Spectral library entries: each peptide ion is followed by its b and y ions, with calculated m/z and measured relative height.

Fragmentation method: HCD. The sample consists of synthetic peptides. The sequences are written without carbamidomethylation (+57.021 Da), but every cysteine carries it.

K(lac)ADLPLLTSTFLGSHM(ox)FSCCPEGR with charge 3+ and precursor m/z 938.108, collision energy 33
175.119 8 y1
181.095 4 y3 2+
232.140 6 y2
272.160 25 b2
387.187 100 b3
458.236 11 y4
500.271 7 b4
710.408 3 b6
1213.569 3 y21 2+
1319.603 3 b23 2+

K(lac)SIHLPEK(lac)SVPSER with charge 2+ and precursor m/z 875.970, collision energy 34
175.119 25 y1
288.155 6 b2
401.239 7 b3
488.246 11 y4
538.298 31 b4
539.301 4 b8 2+
550.783 4 y9 2+
587.315 3 y5
651.382 20 b5
674.347 5 y6
675.854 5 y11 2+
874.463 4 y7
1003.505 2 y8
1100.558 100 y9
1164.626 3 b9
1213.642 20 y10
1350.701 7 y11

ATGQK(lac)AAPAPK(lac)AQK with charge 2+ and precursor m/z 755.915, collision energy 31
147.113 6 y1
173.092 18 b2
230.114 2 b3
275.171 4 y2
346.208 12 y3
358.172 12 b4
406.237 2 y7 2+
441.756 1 y8 2+
483.256 5 b10 2+
546.325 3 y4
558.288 14 b5
583.314 1 b11 2+
629.325 11 b6
641.362 1 y11 2+
643.377 64 y5
700.362 6 b7
714.414 8 y6
797.415 1 b8
811.467 100 y7
868.452 3 b9
882.504 56 y8
953.541 48 y9
965.505 1 b10
1153.658 22 y10
1165.621 1 b11
1236.658 1 b12
1338.738 2 y12

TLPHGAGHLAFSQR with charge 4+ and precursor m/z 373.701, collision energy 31
175.119 2 y1
215.139 100 b2
303.178 1 y2
361.203 1 y6 2+
386.198 1 b8 2+
390.210 2 y3
394.204 9 y11 3+
426.555 3 y12 3+
429.733 1 y7 2+
442.741 1 b9 2+
458.243 1 y8 2+
493.762 1 y9 2+
522.273 5 y10 2+
537.278 6 y4
590.802 3 y11 2+
595.309 1 b12 2+
608.315 7 y5
721.399 3 y6
771.390 1 b8
858.458 1 y7
915.480 1 y8
986.517 1 y9
1043.538 1 y10

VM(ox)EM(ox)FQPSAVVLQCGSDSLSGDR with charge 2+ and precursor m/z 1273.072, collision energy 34
175.119 55 y1
376.154 33 b3
434.199 26 y4
523.189 21 b4
634.315 100 y6
670.258 23 b5
893.396 37 y9
1053.438 53 b9
1492.717 37 b13

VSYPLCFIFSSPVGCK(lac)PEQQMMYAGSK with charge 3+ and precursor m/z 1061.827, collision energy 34
147.113 7 y1
234.145 7 y2
291.166 18 y3
362.203 27 y4
525.267 32 y5
635.284 12 y11 2+
656.307 17 y6
787.348 15 y7
915.406 12 y8
1043.465 15 y9
1172.507 8 y10
1269.560 100 y11
1469.676 10 y12

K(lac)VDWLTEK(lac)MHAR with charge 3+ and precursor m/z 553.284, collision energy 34
175.119 20 y1
192.111 1 y3 2+
246.156 19 y2
257.631 2 y4 2+
300.192 15 b2
357.689 8 y5 2+
357.695 8 b5 2+
383.215 30 y3
408.219 1 b6 2+
415.219 20 b3
422.211 5 y6 2+
472.735 17 y7 2+
472.740 17 b7 2+
514.255 36 y4
529.277 15 y8 2+
601.298 7 b4
622.316 5 y9 2+
679.830 11 y10 2+
714.372 45 y5
714.382 45 b5
729.364 3 y11 2+
742.366 2 b11 2+
843.414 48 y6
944.462 100 y7
944.472 100 b7
1057.546 37 y8
1243.625 2 y9
1358.652 1 y10

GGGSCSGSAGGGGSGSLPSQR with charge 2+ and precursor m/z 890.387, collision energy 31
115.050 1 b2
172.072 4 b3
175.119 42 y1
259.104 7 b4
303.178 12 y2
390.210 11 y3
419.134 8 b5
487.262 100 y4
506.166 5 b6
563.188 2 b7
600.346 8 y5
650.220 5 b8
687.378 7 y6
744.400 22 y7
761.339 7 y17 2+
778.278 2 b10
831.432 9 y8
835.300 3 b11
861.877 1 y20 2+
888.453 6 y9
892.321 1 b12
945.475 16 y10
949.343 1 b13
1002.496 13 y11
1059.518 36 y12
1093.396 2 b15
1130.555 15 y13
1217.587 12 y14
1274.608 23 y15
1361.640 15 y16

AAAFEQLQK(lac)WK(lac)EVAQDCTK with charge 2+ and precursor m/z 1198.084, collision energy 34
143.081 51 b2
147.113 41 y1
214.119 100 b3
248.160 46 y2
361.187 38 b4
490.230 60 b5
618.288 27 b6
731.372 34 b7
859.431 31 b8
1059.547 26 b9

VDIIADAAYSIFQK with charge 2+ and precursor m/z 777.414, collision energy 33
147.113 19 y1
215.103 45 b2
275.171 14 y2
328.187 100 b3
422.240 61 y3
441.271 9 b4
512.308 4 b5
535.324 22 y4
622.356 43 y5
627.335 2 b6
769.409 2 b8
785.419 43 y6
856.456 32 y7
927.493 35 y8
1042.520 57 y9
1113.557 100 y10
1226.642 37 y11
1339.726 2 y12
1454.753 3 y13

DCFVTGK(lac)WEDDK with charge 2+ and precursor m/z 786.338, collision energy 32
147.113 88 y1
262.140 27 y2
377.167 10 y3
440.697 3 b7 2+
475.217 8 y7 2+
506.209 18 y4
680.271 20 b6
692.289 46 y5
892.405 5 y6
949.426 35 y7
1050.474 100 y8
1149.542 38 y9
1296.611 25 y10

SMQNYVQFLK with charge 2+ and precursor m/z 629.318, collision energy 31
147.113 100 y1
219.080 30 b2
260.197 27 y2
347.138 12 b3
399.231 14 y6 2+
407.265 42 y3
461.181 20 b4
535.324 49 y4
624.245 9 b5
634.392 51 y5
797.456 24 y6
911.499 53 y7
1039.557 36 y8

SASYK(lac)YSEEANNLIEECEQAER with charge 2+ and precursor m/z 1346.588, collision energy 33
159.076 31 b2
175.119 100 y1
246.108 29 b3
304.162 39 y2
375.199 57 y3
409.172 31 b4
503.257 49 y4
609.288 65 b5
632.300 56 y5
772.351 32 b6

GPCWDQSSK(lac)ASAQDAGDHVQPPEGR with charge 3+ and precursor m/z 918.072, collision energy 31
155.081 17 b2
175.119 15 y1
181.095 4 y3 2+
232.140 8 y2
315.112 4 b3
458.236 9 y4
460.241 10 y8 2+
501.191 3 b4
517.754 1 y9 2+
555.289 50 y5
559.732 5 b9 2+
581.784 8 y11 2+
639.297 1 y12 2+
683.347 17 y6
703.326 6 y13 2+
782.361 3 y15 2+
782.416 3 y7
795.828 6 b14 2+
817.880 13 y16 2+
859.857 1 b16 2+
917.938 42 y17 2+
919.474 100 y8
961.454 5 y18 2+
1004.970 16 y19 2+
1034.501 11 y9
1068.999 6 y20 2+
1091.523 3 y10
1126.512 14 y21 2+
1162.560 1 y11
1189.494 1 b10
1219.552 7 y22 2+
1563.715 3 y15
1634.752 1 y16
1718.708 1 b16